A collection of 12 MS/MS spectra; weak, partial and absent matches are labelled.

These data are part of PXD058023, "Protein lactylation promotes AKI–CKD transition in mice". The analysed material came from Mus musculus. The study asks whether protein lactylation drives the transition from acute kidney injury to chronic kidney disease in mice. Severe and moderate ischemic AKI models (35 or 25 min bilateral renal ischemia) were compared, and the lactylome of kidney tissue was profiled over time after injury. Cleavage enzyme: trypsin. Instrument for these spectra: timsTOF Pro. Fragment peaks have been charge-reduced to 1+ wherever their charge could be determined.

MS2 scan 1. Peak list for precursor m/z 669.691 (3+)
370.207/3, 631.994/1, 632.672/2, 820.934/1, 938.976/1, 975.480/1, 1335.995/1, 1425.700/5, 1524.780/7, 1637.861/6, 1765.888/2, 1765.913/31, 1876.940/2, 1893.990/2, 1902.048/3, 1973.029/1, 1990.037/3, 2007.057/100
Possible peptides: not identified

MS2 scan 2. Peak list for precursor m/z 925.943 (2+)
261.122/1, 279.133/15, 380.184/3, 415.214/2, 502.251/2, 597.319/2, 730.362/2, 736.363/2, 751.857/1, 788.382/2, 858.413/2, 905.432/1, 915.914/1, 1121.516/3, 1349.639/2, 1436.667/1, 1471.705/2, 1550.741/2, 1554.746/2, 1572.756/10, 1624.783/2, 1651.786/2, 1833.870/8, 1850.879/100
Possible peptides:
  TAELSLDQFHDK(hib)TPY - low, 40%
Assigned peaks: 279.133 y2 | 380.184 y3 | 1121.516 y8 | 1349.639 y10 | 1436.667 y11 | 415.214 b4 | 502.251 b5 | 730.362 b7 | 858.413 b8 | 1471.705 b12 | 736.363 b12 2+ | 1572.756 b13 | 261.122 y2-H2O | 597.319 b6-H2O | 1554.746 b13-H2O | 1651.786 b14-H2O | 1850.879 parent

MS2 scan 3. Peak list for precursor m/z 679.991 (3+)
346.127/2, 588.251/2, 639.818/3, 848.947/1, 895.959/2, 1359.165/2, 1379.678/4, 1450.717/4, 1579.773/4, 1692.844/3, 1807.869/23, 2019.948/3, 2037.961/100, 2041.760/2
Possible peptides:
  TEDLEATSEHFK(hib)TTSQK - very low, 35%
Assigned peaks: 639.818 y10 2+ | 1379.678 y11 | 1450.717 y12 | 1579.773 y13 | 1692.844 y14 | 1807.869 y15 | 346.127 b3 | 588.251 b5 | 2037.961 parent

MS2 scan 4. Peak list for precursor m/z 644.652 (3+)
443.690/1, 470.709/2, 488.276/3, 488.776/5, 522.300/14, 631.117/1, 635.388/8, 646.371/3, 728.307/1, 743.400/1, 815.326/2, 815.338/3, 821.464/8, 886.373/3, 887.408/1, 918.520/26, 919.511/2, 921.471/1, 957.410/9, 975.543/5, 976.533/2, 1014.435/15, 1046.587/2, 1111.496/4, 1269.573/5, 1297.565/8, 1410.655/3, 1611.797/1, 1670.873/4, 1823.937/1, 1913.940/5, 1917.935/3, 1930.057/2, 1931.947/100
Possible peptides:
  C(cam)TTDHISAAGPWLK(lac)FR - fairly high, 90%
Molecular formula: C86H130N24O25S
Matched intensity: 88%
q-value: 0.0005
Protein match: Aconitate hydratase, mitochondrial (Aco2, Q99KI0)
Assigned peaks: 522.300 y3 | 635.388 y4 | 821.464 y5 | 918.520 y6 | 975.543 y7 | 488.276 y7 2+ | 1046.587 y8 | 1670.873 y14 | 728.307 b6 | 815.338 b7 | 886.373 b8 | 443.690 b8 2+ | 957.410 b9 | 1014.435 b10 | 1111.496 b11 | 1297.565 b12 | 1410.655 b13 | 1269.573 a12 | 1931.947 parent

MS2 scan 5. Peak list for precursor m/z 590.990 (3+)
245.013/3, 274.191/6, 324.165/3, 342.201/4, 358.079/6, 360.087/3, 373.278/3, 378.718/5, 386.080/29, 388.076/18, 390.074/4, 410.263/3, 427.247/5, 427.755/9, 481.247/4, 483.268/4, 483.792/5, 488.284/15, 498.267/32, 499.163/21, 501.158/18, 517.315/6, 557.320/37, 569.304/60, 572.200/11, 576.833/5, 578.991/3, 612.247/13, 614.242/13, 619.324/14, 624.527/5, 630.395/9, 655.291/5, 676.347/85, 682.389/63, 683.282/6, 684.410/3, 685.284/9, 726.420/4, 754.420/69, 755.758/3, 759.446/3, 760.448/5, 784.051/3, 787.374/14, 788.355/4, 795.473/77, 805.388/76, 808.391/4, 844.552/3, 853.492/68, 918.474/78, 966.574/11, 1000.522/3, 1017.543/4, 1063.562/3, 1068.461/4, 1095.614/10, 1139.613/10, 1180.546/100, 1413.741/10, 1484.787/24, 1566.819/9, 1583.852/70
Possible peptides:
  HVVFGK(hib)VLEGMDVVR - fairly high, 90%
Molecular formula: C80H131N21O22S
Matched intensity: 40%
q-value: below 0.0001
Protein match: Peptidyl-prolyl cis-trans isomerase B (Ppib, P24369)
Assigned peaks: 274.191 y2 | 488.284 y4 | 619.324 y5 | 676.347 y6 | 805.388 y7 | 918.474 y8 | 1017.543 y9 | 483.268 b4 | 754.420 b6 | 853.492 b7 | 427.247 b7 2+ | 966.574 b8 | 483.792 b8 2+ | 1095.614 b9 | 576.833 b10 2+ | 787.374 y7-H2O | 788.355 y7-NH3 | 1000.522 y9-NH3 | 342.201 VLE internal

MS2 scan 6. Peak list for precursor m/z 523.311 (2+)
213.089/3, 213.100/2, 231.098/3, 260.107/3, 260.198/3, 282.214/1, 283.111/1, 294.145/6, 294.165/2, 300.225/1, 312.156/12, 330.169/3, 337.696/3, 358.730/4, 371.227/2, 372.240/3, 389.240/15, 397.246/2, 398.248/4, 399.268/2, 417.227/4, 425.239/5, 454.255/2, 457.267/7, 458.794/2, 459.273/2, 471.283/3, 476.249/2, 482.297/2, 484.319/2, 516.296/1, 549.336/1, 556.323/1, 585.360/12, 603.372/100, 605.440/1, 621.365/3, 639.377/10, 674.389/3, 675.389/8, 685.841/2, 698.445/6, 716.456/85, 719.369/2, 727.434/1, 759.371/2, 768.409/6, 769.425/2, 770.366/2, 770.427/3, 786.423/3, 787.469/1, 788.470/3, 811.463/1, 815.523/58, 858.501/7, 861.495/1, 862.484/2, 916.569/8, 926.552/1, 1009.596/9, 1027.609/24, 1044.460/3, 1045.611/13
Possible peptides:
  ETVIK(hib)ELK - fairly high, 90%
Molecular formula: C47H84N10O16
Matched intensity: 73%
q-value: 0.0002
Protein match: Dynactin subunit 1 (Dctn1, O08788)
Assigned peaks: 260.198 y2 | 389.240 y3 | 603.372 y4 | 716.456 y5 | 358.730 y5 2+ | 815.523 y6 | 916.569 y7 | 458.794 y7 2+ | 231.098 b2 | 330.169 b3 | 786.423 b6 | 371.227 y3-H2O | 585.360 y4-H2O | 698.445 y5-H2O | 213.089 b2-H2O | 312.156 b3-H2O | 425.239 b4-H2O | 639.377 b5-H2O | 768.409 b6-H2O | 1045.611 parent | 457.267 IK(hib)E internal

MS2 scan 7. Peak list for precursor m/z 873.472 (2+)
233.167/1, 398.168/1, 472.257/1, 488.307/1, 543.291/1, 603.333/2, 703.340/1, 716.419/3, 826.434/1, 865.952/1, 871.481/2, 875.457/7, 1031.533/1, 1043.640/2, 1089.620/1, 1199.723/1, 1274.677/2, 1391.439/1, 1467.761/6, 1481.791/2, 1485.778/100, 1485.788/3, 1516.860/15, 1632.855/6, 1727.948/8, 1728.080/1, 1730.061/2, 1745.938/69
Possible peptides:
  LFPNADSK(hib)ALDLLDK - fairly high, 90%
Molecular formula: C79H128N18O26
Matched intensity: 79%
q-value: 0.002
Protein match: Mitogen-activated protein kinase 1 (Mapk1, P63085)
Assigned peaks: 488.307 y4 | 603.333 y5 | 716.419 y6 | 1274.677 y11 | 1485.778 y13 | 1632.855 y14 | 472.257 b4 | 543.291 b5 | 1467.761 b13-NH3 | 233.167 a2 | 1745.938 parent | 398.168 PNAD internal

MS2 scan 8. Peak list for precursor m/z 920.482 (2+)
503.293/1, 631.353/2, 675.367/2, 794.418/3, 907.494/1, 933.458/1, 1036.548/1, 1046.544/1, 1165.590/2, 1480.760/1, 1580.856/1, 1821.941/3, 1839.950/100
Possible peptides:
  PYVTK(hib)EELYQNLTR - low, 40%
Assigned peaks: 503.293 y4 | 631.353 y5 | 794.418 y6 | 907.494 y7 | 1036.548 y8 | 1165.590 y9 | 1480.760 y11 | 675.367 b5 | 933.458 b7 | 1046.544 b8 | 1839.950 parent

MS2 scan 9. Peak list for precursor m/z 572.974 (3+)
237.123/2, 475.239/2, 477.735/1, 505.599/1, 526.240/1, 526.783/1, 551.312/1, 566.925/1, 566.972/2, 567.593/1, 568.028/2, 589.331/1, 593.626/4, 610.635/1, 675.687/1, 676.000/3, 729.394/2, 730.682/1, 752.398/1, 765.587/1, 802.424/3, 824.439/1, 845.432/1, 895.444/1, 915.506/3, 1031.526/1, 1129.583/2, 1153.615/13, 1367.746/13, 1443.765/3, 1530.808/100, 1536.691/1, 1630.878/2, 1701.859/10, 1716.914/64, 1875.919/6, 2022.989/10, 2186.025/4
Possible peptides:
  SVYK(hib)THIDVIHYR - fairly high, 90%
Molecular formula: C79H121N21O22
Matched intensity: 75%
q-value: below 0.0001
Protein match: DNA replication licensing factor MCM4 (Mcm4, P49717)
Assigned peaks: 475.239 y3 | 526.783 y8 2+ | 1153.615 y9 | 1367.746 y10 | 1530.808 y11 | 802.424 b6 | 915.506 b7 | 1129.583 b9 | 566.972 parent-H2O 3+ | 1716.914 parent

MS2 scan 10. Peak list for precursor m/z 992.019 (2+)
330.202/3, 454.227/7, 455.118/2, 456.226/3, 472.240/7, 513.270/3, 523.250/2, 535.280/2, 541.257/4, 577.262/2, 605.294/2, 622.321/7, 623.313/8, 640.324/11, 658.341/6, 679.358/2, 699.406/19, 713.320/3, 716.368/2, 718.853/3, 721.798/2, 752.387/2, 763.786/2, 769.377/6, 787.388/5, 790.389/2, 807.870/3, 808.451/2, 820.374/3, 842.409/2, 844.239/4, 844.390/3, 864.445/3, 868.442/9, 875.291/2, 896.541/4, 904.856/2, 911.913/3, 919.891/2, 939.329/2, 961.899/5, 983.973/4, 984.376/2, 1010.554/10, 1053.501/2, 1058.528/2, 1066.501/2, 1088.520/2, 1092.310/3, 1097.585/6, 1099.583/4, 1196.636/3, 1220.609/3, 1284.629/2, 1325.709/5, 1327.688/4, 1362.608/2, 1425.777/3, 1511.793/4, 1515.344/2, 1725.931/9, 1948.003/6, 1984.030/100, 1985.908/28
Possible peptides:
  EQK(hib)SVEVSDPVPAGDLVK - low, 40%
Assigned peaks: 699.406 y7 | 1010.554 y10 | 1097.585 y11 | 1196.636 y12 | 1325.709 y13 | 1511.793 y15 | 1725.931 y16 | 472.240 b3 | 658.341 b5 | 787.388 b6 | 1088.520 b9 | 1284.629 b11 | 454.227 b3-H2O | 541.257 b4-H2O | 640.324 b5-H2O | 769.377 b6-H2O | 868.442 b7-H2O

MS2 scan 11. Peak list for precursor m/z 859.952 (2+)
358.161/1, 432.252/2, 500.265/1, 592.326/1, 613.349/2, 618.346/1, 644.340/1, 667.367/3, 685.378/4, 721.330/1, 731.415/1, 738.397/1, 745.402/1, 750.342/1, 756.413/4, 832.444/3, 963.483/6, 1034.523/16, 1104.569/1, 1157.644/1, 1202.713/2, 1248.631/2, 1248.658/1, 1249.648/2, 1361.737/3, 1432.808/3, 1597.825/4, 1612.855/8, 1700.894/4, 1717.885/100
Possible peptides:
  EEVLK(hib)AMDATLSPTK - low, 40%
Assigned peaks: 832.444 y8 | 963.483 y9 | 1034.523 y10 | 1248.658 y11 | 1361.737 y12 | 358.161 b3 | 685.378 b5 | 756.413 b6 | 667.367 b5-H2O

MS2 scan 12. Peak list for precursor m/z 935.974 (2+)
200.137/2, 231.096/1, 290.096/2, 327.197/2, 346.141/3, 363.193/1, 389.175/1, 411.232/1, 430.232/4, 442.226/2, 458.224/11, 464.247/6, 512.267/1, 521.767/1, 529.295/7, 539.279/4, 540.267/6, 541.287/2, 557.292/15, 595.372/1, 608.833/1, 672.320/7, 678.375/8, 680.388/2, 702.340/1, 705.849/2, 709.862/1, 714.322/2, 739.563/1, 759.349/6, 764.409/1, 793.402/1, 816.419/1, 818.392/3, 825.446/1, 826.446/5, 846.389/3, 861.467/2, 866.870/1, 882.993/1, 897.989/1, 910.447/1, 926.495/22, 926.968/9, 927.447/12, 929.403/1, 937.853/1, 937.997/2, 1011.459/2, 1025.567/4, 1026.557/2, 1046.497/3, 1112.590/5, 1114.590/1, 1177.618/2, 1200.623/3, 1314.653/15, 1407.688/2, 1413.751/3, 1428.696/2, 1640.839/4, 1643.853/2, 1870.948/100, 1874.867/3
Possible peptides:
  TENLVDSSVTFK(hib)TTSR - fairly high, 90%
Molecular formula: C79H131N21O31
Matched intensity: 50%
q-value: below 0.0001
Protein match: Vesicle-associated membrane protein 7 (Vamp7, P70280)
Assigned peaks: 363.193 y3 | 464.247 y4 | 678.375 y5 | 825.446 y6 | 926.495 y7 | 1025.567 y8 | 1112.590 y9 | 1314.653 y11 | 1640.839 y14 | 231.096 b2 | 458.224 b4 | 557.292 b5 | 672.320 b6 | 759.349 b7 | 846.389 b8 | 1046.497 b10 | 1407.688 b12 | 539.279 b5-H2O | 540.267 b5-NH3 | 430.232 a4 | 529.295 a5 | 818.392 a8 | 926.968 parent-H2O 2+ | 927.447 parent-NH3 2+ | 290.096 DSS internal | 442.226 NLVD internal